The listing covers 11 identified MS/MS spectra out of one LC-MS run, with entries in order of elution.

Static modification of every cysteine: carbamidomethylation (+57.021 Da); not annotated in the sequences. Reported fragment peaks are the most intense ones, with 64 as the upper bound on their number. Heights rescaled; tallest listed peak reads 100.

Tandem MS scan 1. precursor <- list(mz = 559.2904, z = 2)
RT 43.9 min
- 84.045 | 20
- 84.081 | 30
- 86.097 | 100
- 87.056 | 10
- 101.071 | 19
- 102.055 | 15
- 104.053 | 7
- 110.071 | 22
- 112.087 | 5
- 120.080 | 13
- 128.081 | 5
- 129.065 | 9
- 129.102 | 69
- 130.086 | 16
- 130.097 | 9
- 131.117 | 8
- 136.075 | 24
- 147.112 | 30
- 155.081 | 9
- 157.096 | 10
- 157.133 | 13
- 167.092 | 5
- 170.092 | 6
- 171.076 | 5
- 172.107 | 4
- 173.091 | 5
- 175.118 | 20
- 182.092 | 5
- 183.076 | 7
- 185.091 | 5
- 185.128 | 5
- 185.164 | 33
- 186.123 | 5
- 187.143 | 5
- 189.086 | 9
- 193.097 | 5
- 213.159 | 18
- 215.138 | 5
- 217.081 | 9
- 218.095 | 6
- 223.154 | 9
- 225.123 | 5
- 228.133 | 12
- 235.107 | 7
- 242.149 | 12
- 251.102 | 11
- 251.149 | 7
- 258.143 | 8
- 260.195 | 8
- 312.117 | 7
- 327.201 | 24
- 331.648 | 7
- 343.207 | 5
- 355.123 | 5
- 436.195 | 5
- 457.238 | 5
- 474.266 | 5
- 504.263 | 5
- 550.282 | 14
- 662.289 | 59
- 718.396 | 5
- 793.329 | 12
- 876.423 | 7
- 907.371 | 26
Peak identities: 147.112 y1 +K | 260.195 y2 +L | 504.263 y4 +DE | 718.396 y6 +TI | 129.102 y1-H2O | 130.086 y1-NH3 | 182.092 b2-H2O | 183.076 b2-NH3 | 312.117 b3-NH3 | 101.071 a1 | 172.107 a2 | 550.282 precursor-H2O^2 | 84.045 imm(E-H2O) | 84.081 imm(K-NH3) | 86.097 imm(L/I) | 102.055 imm(E)
Top candidate: QAEATIDELK
Confidence: very likely, 90%
Precursor mass error: -0.0 ppm
Residues whose order the peaks leave open: Q1-A4, T5-I6, D7-E8
Looks chimeric with: VLNMPETCR, 2+, precursor 560.27. Ions: 175.118 y1 | 213.159 b2 | 327.201 b3 | 436.195 y3 | 662.289 y5 | 793.329 y6 | 907.371 y7

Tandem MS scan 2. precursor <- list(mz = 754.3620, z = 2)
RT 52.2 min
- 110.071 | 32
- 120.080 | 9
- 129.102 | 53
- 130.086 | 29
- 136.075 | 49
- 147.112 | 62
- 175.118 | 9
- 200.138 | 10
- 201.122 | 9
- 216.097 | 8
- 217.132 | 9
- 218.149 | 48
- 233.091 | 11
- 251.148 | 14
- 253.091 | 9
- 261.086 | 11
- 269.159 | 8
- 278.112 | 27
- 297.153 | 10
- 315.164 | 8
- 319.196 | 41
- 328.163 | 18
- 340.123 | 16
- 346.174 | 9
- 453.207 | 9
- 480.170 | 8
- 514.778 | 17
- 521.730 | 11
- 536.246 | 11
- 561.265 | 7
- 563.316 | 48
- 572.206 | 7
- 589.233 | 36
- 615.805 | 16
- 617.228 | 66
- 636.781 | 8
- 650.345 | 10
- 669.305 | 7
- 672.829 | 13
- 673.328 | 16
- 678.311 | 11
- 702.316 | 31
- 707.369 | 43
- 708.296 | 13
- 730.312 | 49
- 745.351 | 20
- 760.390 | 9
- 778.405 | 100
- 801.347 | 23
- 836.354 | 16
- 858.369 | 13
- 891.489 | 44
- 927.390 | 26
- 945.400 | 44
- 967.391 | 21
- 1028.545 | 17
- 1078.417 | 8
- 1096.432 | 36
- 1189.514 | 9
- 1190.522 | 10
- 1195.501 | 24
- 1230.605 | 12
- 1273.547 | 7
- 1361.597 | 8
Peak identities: 147.112 y1 +K | 218.149 y2 +A | 319.196 y3 +T | 563.316 y5 +PF | 650.345 y6 +S | 707.369 y7 +G | 778.405 y8 +A | 891.489 y9 +I | 1028.545 y10 +H | 514.778 y10^2 | 1230.605 y12 +SD | 615.805 y12^2 | 672.829 y13^2 +N | 278.112 b2 +YN | 480.170 b4 +SD | 617.228 b5 +H | 730.312 b6 +I | 801.347 b7 +A | 858.369 b8 +G | 945.400 b9 +S | 521.730 b10^2 +P | 1189.514 b11 +F | 1361.597 b13 +TA | 129.102 y1-H2O | 130.086 y1-NH3 | 200.138 y2-H2O | 201.122 y2-NH3 | 760.390 y8-H2O | 261.086 b2-NH3 | 927.390 b9-H2O | 1273.547 b12-NH3 | 636.781 b12-H2O^2 | 589.233 a5 | 702.316 a6 | 745.351 precursor-H2O^2 | 216.097 internal-AGS | 251.148 internal-HI | 253.091 internal-DH | 328.163 internal-PFT-H2O | 340.123 internal-SDH | 346.174 internal-PFT | 453.207 internal-SDHI | 110.071 imm(H) | 120.080 imm(F) | 136.075 imm(Y) | 673.328 y13^2 13C | 1190.522 b11 13C
Top candidate: YNSDHIAGSPFTAK
Confidence: near certain, 99%
Precursor mass error: -0.6 ppm
Residues whose order the peaks leave open: S3-D4

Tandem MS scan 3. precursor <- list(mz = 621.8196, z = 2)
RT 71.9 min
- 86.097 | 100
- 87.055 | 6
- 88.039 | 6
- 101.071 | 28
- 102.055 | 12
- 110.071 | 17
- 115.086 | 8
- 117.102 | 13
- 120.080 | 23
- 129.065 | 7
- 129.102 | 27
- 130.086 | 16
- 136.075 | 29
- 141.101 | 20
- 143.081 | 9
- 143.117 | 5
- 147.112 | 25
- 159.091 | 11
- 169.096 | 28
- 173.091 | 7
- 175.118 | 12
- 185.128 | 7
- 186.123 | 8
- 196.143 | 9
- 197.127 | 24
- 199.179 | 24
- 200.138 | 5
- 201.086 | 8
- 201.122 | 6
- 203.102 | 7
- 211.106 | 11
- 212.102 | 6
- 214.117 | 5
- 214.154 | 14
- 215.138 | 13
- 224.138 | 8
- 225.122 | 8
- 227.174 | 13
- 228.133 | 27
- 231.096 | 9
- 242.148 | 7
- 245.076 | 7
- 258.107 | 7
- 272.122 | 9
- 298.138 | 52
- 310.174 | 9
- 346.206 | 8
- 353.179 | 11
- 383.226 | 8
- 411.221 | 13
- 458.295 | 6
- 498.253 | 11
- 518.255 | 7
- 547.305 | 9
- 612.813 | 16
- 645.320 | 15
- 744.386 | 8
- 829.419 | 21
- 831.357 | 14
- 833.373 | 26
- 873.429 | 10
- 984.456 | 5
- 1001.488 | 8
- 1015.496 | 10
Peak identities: 147.112 y1 +K | 310.174 y2 +Y | 411.221 y3 +T | 498.253 y4 +S | 645.320 y5 +F | 744.386 y6 +V | 873.429 y7 +E | 1001.488 y8 +Q | 242.148 b2 +QL | 129.102 y1-H2O | 130.086 y1-NH3 | 984.456 y8-NH3 | 224.138 b2-H2O | 225.122 b2-NH3 | 353.179 b3-NH3 | 101.071 a1 | 214.154 a2 | 612.813 precursor-H2O^2 | 86.097 imm(L/I) | 102.055 imm(E) | 120.080 imm(F) | 136.075 imm(Y)
Top candidate: QLQEVFSTYK
Confidence: near certain, 99%
Precursor mass error: -3.7 ppm
Residues whose order the peaks leave open: Q1-L2

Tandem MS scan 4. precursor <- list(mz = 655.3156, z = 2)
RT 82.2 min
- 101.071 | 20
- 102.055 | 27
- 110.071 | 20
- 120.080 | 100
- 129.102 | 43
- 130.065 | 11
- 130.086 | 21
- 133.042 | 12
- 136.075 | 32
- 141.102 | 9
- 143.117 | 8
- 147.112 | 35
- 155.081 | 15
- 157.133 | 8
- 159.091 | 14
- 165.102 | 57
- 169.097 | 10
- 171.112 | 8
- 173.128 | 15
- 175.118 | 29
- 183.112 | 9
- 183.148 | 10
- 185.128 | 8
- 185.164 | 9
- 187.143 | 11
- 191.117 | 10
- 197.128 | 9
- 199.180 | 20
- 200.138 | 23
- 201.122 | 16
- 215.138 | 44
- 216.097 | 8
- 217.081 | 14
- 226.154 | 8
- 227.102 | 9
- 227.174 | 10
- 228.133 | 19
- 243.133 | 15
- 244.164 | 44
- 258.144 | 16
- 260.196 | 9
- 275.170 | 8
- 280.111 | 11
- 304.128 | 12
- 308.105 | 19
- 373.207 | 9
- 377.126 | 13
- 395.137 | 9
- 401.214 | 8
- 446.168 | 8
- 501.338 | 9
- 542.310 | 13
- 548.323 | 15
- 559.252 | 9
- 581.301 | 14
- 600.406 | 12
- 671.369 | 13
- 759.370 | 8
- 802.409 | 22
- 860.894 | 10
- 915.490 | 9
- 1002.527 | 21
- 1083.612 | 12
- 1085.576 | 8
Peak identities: 147.112 y1 +K | 244.164 y2 +P | 671.369 y6 | 802.409 y7 +M | 915.490 y8 +I | 1002.527 y9 +S | 308.105 b2 +FC | 395.137 b3 +S | 129.102 y1-H2O | 130.086 y1-NH3 | 226.154 y2-H2O | 377.126 b3-H2O | 280.111 a2 | 446.168 internal-MAEN | 102.055 imm(E) | 120.080 imm(F) | 133.042 imm(C(cam))
Top candidate: FCSIMAENIPK
Confidence: near certain, 99%
Precursor mass error: -3.0 ppm
Residues whose order the peaks leave open: F1-C2, A6-I9

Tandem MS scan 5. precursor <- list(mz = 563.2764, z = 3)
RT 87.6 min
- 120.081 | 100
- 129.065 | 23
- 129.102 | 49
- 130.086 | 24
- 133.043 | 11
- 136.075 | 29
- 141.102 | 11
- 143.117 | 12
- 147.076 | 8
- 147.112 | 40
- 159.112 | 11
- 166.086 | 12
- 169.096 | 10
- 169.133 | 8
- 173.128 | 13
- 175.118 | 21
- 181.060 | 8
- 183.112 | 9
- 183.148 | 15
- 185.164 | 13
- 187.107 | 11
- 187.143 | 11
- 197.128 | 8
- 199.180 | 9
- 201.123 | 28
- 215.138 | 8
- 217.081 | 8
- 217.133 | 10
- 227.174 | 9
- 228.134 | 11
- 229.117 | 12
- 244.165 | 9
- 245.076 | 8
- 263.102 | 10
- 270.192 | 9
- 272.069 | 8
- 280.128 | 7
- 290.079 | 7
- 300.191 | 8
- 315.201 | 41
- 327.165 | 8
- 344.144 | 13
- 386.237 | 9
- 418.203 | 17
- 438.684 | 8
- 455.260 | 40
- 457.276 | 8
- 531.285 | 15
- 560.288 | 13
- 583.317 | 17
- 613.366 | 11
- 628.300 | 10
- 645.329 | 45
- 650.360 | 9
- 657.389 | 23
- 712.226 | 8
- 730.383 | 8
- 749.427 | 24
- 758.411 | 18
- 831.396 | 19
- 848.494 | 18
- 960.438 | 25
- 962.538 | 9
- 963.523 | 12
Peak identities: 175.118 y1 +R | 418.203 y3 +NE | 531.285 y4 +I | 645.329 y5 +N | 758.411 y6 +L | 229.117 b2 +ID | 344.144 b3 +D | 628.300 y5-NH3 | 201.123 a2
Top candidate: IDDLTDEGALNINER
Confidence: near certain, 99%
Precursor mass error: +0.8 ppm
Residues whose order the peaks leave open: I1-D2, L4-A9, N13-E14

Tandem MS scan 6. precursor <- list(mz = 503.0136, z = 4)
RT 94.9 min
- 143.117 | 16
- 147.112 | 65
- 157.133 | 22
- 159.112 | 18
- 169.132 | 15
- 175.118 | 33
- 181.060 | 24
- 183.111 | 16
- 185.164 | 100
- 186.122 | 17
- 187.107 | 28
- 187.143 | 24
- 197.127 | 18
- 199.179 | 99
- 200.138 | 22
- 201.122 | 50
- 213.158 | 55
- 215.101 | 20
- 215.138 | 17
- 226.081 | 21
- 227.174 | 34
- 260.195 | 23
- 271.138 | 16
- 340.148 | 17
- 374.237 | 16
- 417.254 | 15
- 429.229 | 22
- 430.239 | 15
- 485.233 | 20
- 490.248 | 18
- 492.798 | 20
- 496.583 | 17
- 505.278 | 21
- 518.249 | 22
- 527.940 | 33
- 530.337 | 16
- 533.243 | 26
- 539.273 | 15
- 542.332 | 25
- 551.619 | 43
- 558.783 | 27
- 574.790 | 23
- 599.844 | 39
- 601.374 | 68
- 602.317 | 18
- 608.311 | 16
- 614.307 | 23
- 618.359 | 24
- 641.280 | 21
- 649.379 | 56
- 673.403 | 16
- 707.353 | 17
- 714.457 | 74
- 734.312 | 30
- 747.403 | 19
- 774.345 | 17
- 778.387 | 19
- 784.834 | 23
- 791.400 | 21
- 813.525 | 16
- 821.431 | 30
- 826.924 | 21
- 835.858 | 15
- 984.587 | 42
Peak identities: 147.112 y1 +K | 260.195 y2 +L | 374.237 y3 +N | 505.278 y4 +M | 618.359 y5 +L | 747.403 y6 +E | 791.400 y13^2 | 527.940 y13^3 | 826.924 y14^2 +A | 551.619 y14^3 | 485.233 b5 | 429.229 y7-H2O^2 | 226.081 b2-H2O | 340.148 b3-NH3 | 490.248 b9-H2O^2 | 558.783 b10-H2O^2
Top candidate: QDLAGQIRDHQELMNLK
Confidence: near certain, 99%
Precursor mass error: +4.6 ppm
Residues whose order the peaks leave open: Q1-L3, Q6-Q11
Looks chimeric with: VLVDVGNVIAINRK, 3+, precursor 503.98. Ions: 213.158 b2 | 417.254 y3 | 530.337 y4 | 601.374 y5 | 714.457 y6 | 813.525 y7 | 984.587 y9

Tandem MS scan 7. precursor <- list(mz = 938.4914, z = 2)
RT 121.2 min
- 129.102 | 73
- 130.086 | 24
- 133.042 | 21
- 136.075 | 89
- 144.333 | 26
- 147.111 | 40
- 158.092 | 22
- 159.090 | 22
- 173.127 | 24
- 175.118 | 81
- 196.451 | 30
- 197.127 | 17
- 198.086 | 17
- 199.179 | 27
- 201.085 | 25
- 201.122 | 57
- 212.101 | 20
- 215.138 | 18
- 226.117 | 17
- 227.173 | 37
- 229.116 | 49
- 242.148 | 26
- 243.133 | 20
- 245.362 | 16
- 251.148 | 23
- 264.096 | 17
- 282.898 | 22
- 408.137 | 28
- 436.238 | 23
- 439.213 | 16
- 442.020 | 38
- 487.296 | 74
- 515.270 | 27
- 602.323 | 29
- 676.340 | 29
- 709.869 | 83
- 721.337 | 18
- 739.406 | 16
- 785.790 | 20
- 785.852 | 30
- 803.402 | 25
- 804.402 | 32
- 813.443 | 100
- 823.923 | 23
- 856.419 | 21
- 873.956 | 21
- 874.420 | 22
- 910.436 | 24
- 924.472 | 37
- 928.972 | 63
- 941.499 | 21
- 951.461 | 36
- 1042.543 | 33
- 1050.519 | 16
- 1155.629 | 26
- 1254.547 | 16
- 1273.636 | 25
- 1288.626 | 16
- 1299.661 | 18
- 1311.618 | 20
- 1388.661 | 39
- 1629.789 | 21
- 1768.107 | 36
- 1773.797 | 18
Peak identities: 147.111 y1 +K | 813.443 y8 | 941.499 y9 +Q | 1042.543 y10 +T | 1155.629 y11 +L | 201.122 b2 +SL | 721.337 b6 | 1288.626 b12 | 129.102 y1-H2O | 130.086 y1-NH3 | 924.472 y9-NH3 | 173.127 a2 | 226.117 internal-PGA | 408.137 internal-YED | 136.075 imm(Y)
Top candidate: SLYEDILTQPGAQEALK
Confidence: very likely, 90%
Precursor mass error: +3.0 ppm
Residues whose order the peaks leave open: S1-L2, Y3-I6, P10-A12, Q13-L16
Looks chimeric with: EVIDIFEGVRDDQALR, 2+, precursor 937.98. Ions: 175.118 y1 | 229.116 b2 | 487.296 y4 | 602.323 y5 | 1273.636 b11 | 1388.661 b12

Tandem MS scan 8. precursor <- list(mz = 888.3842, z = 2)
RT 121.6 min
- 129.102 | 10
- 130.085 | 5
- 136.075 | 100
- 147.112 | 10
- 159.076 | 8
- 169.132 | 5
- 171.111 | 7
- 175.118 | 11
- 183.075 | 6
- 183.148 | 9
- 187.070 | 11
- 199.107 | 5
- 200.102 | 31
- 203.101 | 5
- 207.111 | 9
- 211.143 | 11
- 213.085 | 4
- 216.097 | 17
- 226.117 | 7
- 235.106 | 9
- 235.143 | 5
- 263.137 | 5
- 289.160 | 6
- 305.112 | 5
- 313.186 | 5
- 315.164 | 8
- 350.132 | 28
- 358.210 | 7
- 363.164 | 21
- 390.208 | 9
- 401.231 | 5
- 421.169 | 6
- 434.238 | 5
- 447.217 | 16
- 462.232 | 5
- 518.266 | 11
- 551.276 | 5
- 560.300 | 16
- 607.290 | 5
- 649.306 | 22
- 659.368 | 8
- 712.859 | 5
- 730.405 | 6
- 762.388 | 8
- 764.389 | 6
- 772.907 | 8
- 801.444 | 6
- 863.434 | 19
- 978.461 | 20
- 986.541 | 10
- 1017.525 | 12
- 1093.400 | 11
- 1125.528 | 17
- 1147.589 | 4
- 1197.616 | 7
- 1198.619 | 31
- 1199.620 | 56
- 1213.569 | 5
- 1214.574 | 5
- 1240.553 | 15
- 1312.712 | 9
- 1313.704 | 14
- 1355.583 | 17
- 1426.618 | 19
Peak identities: 175.118 y1 +R | 289.160 y2 +N | 390.208 y3 +T | 518.266 y4 +Q | 649.306 y5 +M | 762.388 y6 +L | 863.434 y7 +T | 978.461 y8 +D | 1125.528 y9 +F | 1240.553 y10 +D | 1355.583 y11 +D | 1426.618 y12 +A | 187.070 b2 +DA | 350.132 b3 +Y | 421.169 b4 +A | 159.076 a2 | 207.111 internal-AY-CO | 216.097 internal-TN | 235.106 internal-AY | 136.075 imm(Y)
Top candidate: DAYADDFDTLMQTNR
Confidence: near certain, 99%
Precursor mass error: +4.0 ppm
Residues whose order the peaks leave open: D1-A2
Looks chimeric with: ISQSQSVFGSGSFGDYSEAAVIGNEK, 3+, precursor 888.75. Ions: 147.112 y1 | 447.217 y4 | 560.300 y5 | 659.368 y6 | 730.405 y7 | 801.444 y8

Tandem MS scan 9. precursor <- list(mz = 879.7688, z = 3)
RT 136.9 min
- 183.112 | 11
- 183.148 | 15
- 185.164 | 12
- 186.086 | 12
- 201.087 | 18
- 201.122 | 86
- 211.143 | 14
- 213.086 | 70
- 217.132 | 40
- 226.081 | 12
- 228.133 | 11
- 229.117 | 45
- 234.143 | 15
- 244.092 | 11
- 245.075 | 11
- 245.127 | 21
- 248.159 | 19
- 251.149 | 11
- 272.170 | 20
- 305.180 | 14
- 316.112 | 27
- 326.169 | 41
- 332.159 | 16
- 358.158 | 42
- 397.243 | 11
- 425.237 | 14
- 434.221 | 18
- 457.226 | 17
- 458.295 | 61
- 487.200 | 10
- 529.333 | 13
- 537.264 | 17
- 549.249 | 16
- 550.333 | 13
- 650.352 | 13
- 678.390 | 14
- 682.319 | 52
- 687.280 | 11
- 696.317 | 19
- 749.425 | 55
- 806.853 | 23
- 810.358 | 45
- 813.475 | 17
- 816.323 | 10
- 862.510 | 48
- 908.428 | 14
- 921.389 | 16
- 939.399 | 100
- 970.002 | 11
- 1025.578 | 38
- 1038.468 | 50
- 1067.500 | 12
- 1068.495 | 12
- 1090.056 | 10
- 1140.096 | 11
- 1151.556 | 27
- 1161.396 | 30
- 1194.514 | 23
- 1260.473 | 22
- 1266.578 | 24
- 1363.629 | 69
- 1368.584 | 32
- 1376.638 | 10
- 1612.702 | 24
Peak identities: 537.264 y4 | 650.352 y5 +L | 908.428 y7 +EE | 1194.514 y10 +GND | 1368.584 y12 +SS | 1612.702 y14 +PF | 806.853 y14^2 | 550.333 b5 | 678.390 b6 +Q | 749.425 b7 +A | 862.510 b8 +L | 1025.578 b9 +Y | 217.132 b4-H2O^2 | 185.164 a2 | 332.159 internal-PFS | 487.200 internal-DEEL
Top candidate: VLHTVQALYPFSSGNDEELNFEK
Confidence: very likely, 90%
Precursor mass error: +3.3 ppm
Residues whose order the peaks leave open: V1-V5, P10-F11, G14-D16, N20-K23
Looks chimeric with: EEIAEEEDDDVPDLVENFDEASK, 3+, precursor 879.71. Ions: 234.143 y2 | 305.180 y3 | 434.221 y4 | 549.249 y5 | 696.317 y6 | 810.358 y7 | 939.399 y8 | 1038.468 y9 | 1151.556 y10 | 1266.578 y11 | 1363.629 y12

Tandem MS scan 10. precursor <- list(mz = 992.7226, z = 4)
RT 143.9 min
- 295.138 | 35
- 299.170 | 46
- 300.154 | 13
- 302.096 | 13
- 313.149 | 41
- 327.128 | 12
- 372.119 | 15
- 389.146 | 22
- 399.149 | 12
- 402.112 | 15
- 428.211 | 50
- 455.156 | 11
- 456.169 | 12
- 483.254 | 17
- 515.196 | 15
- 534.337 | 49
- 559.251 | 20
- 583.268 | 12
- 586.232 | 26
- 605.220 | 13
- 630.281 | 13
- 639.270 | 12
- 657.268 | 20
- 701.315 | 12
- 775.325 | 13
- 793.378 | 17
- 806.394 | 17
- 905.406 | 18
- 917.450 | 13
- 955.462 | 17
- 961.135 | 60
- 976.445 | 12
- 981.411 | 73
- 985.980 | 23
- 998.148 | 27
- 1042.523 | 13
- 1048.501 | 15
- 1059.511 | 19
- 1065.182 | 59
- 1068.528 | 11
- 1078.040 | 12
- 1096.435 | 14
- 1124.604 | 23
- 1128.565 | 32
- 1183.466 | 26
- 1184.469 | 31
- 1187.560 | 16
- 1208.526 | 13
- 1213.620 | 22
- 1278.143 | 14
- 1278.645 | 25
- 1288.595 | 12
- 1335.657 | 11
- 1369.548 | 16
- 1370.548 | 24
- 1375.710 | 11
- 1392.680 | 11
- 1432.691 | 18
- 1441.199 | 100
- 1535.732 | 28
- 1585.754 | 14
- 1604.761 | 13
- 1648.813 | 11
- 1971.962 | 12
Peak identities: 534.337 y4 | 1124.604 y9 | 1375.710 y12 +GGH | 1535.732 y13 +C | 1648.813 y14 +I | 917.450 y16^2 +NA | 985.980 y17^2 +H | 1042.523 y18^2 +L | 1078.040 y19^2 +A | 1128.565 y20^2 +T | 1213.620 y22^2 +GI | 1278.143 y23^2 +E | 1335.657 y24^2 +D | 1392.680 y25^2 +N | 1441.199 y26^2 +P | 961.135 y26^3 | 1065.182 y29^3 +PSQ | 299.170 b3 +AVQ | 428.211 b4 +E | 559.251 b5 +M | 775.325 b7 +TD | 1432.691 y26-NH3^2 | 295.138 internal-PSQ-H2O | 300.154 internal-EGI | 302.096 internal-DEG | 313.149 internal-PSQ | 327.128 internal-PND | 389.146 internal-QEM | 456.169 internal-PNDE | 639.270 internal-PSQPND | 1278.645 y23^2 13C
Top candidate: AVQEMTDPSQPNDEGITALHNAICGGHYNVVDFLVR
Confidence: near certain, 99%
Precursor mass error: -0.4 ppm
Residues whose order the peaks leave open: A1-Q3, T6-D7, P8-Q10, G15-I16, N21-A22, G25-H27, Y28-D32, F33-R36

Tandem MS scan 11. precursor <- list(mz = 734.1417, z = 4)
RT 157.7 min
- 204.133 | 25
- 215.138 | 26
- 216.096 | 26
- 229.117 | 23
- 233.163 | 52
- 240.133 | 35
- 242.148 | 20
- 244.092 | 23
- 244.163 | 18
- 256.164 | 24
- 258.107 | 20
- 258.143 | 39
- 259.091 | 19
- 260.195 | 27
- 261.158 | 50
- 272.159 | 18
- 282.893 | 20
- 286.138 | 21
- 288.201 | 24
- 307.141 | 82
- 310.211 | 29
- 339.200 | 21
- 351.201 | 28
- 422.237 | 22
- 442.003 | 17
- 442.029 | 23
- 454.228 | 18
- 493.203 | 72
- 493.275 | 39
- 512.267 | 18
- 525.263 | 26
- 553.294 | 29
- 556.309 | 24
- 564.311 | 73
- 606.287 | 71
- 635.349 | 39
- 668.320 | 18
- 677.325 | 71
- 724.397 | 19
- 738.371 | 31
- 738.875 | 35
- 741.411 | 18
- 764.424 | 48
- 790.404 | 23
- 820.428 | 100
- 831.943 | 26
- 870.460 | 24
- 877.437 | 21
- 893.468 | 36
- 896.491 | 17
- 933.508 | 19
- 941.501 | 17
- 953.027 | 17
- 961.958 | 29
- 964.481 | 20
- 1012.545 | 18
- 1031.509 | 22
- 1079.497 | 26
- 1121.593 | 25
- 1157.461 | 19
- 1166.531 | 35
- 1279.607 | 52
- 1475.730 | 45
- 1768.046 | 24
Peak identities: 307.141 y2 +CK | 493.203 y4 +GE | 606.287 y5 +L | 677.325 y6 +A | 790.404 y7 +L | 877.437 y8 +S | 964.481 y9 +S | 1079.497 y10 +D | 1166.531 y11 +S | 1279.607 y12 +L | 1475.730 y14 +PV | 738.371 y14^2 | 258.143 b3 +AVS | 741.411 b8 | 1031.509 y19-H2O^2 | 240.133 b3-H2O | 339.200 b4-H2O | 525.263 b6-H2O | 242.148 internal-ALG | 256.164 internal-AAL | 272.159 internal-SLA | 286.138 internal-VAD | 310.211 internal-PVL | 512.267 internal-PVLSD | 738.875 y14^2 13C
Top candidate: AVSVADVVLWAALYPVLSDSSLALGECK
Confidence: very likely, 90%
Precursor mass error: +4.1 ppm
Residues whose order the peaks leave open: A1-S3, V4-V8, L9-Y14, P15-V16, G25-E26, C27-K28

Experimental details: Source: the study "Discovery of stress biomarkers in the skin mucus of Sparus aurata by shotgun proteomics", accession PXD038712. The material is from Sparus aurata. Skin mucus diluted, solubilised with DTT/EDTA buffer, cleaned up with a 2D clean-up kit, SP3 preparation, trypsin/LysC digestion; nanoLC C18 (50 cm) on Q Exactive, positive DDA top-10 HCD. Sample conditions: material: skin mucus; treatment: hypoxia. Proteolysis: trypsin. MS used: Q Exactive.